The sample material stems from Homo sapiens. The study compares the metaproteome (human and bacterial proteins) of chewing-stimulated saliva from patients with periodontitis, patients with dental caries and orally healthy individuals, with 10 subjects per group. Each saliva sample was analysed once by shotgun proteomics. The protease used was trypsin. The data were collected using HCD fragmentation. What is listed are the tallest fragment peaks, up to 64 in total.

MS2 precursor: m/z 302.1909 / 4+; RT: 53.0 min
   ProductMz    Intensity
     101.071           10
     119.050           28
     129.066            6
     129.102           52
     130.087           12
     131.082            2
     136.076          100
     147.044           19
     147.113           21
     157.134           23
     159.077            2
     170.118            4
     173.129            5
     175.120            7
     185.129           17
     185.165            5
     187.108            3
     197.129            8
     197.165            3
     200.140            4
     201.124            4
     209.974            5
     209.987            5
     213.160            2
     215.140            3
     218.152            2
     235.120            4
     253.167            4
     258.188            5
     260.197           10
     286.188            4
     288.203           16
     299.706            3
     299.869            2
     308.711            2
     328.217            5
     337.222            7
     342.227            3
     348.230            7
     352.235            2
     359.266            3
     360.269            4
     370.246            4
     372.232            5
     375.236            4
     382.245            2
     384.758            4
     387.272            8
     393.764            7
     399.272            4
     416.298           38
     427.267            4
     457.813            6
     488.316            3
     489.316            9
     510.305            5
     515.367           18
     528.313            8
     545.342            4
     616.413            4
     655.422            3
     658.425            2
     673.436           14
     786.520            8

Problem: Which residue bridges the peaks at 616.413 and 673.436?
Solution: Here the gap is 57.023, a match for glycine (G) with its residue mass of 57.021.

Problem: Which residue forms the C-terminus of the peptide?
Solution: K (lysine).

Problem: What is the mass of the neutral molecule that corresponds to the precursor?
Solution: 1204.734 Da, which is the difference m/z − 1.00728 multiplied by 4.

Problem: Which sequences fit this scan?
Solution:
#1 YGAKLGTVIRK 0.99

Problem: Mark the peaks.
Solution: 136.076 immonium Y, 129.102 y1-H2O, 416.298 y3, 147.113 y1, 515.367 y4, 673.436 y6, 130.087 y1-NH3, 101.071 int GA-CO, 786.520 y7, 393.764 y7++, 337.222 y6++, 348.230 y10+++, 457.813 y8++, 129.066 int GA, 328.217 y6-H2O++, 185.165 int VI-CO, 173.129 int TV-CO, 258.188 y4++, 201.124 int TV, 370.246 int GAKL, 399.272 y3-NH3, 384.758 y7-H2O++, 200.140 y3-NH3++, 616.413 y5, 286.188 y2-NH3, 299.706 y5-H2O++, 655.422 y6-H2O, 159.077 int GT, 131.082 int GT-CO, 213.160 int VI, 308.711 y5++

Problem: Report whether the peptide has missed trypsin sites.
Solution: 2 found, after K4 and R10.

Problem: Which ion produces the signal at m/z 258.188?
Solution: The signal at m/z 258.188 is annotated y4++: the last 4 residues (VIRK), charge 2+.

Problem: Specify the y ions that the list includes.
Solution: y1, y3, y4, y5, y6, y7, y8 and y10.

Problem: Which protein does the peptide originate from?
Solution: Pancreatic alpha-amylase (AMY2A, P04746), residues 273 to 283; it is shared, with other genes numbering 4.